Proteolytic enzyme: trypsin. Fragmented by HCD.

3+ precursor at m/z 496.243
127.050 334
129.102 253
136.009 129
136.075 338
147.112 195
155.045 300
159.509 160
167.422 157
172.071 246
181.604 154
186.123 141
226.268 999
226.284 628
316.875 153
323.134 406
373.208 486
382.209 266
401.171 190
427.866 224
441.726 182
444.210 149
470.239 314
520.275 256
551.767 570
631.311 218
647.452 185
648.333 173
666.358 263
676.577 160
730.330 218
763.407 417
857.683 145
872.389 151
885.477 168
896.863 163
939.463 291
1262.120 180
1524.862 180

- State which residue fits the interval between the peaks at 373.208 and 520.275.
  The step is 147.067; phenylalanine (F) has residue mass 147.068 and matches it.

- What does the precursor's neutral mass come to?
  1485.707 Da, obtained as 3 × (m/z − 1.00728).

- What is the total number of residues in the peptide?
  It contains 13 residues.

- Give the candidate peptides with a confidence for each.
  GNNVYGPHQFPEK
Confidence: 99%

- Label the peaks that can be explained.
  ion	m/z
y1-H2O	129.102
immonium Y	136.075
y1	147.112
b2-NH3	155.045
b2	172.071
y3	373.208
y7²⁺	441.726
y8²⁺	470.239
y4	520.275
y9²⁺	551.767
y5-NH3	631.311
y5	648.333
y8	939.463

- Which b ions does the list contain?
  b2.